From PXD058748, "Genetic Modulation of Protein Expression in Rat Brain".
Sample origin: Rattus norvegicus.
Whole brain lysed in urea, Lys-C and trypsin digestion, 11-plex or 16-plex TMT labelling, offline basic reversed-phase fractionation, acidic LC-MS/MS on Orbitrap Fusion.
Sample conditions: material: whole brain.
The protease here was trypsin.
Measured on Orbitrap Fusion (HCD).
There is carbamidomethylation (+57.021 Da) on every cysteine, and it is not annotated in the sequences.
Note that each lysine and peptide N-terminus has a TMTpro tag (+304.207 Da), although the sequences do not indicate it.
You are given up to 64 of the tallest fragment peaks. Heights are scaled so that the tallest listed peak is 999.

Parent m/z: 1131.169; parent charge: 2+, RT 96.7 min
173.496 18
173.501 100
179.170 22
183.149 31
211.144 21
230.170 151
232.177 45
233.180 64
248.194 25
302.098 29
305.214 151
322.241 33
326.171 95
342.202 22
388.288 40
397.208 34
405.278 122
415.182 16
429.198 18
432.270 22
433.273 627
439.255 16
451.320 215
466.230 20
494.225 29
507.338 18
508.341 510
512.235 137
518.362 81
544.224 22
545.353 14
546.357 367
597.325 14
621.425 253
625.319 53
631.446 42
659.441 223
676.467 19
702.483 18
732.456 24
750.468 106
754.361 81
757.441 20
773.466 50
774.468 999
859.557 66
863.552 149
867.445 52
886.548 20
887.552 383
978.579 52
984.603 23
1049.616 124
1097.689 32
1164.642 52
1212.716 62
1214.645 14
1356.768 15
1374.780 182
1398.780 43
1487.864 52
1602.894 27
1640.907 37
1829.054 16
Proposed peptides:
- QLLDLPLDADLEIGK (prob. 99%)
Mods: only the fixed ones
Chemical formula: C90[13C]14H175N19[15N]4O31
Calculated monoisotopic mass: 2260.3175 Da
Intensity explained: 86%
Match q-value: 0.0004
Protein: Centromere/kinetochore protein zw10 homolog (Zw10, Q4V8C2)
Residues: 305-319
Precursor neutral mass: 2260.323 Da
Interpreted peaks:
183.15 → LP-28 internal
211.14 → LP internal
302.10 → DAD internal
305.21 → tag ion
326.17 → DLP internal
342.20 → LLD internal
397.21 → PLDA internal
405.28 → a1
415.18 → LDAD internal
429.20 → ADLE internal
433.27 → b1
439.26 → LDLP internal
451.32 → y1
508.34 → y2
512.24 → PLDAD internal
518.36 → a2
546.36 → b2
621.43 → y3
625.32 → PLDADL internal
631.45 → a3
659.44 → b3
732.46 → y4-18
750.47 → y4
757.44 → b4-17
774.47 → b4
859.56 → a5
863.55 → y5
887.55 → b5
978.58 → y6
984.60 → b6
1049.62 → y7
1097.69 → b7
1164.64 → y8
1212.72 → b8
1356.77 → y10-18
1374.78 → y10
1398.78 → b10
1487.86 → y11
1602.89 → y12
1640.91 → b12
1829.05 → y14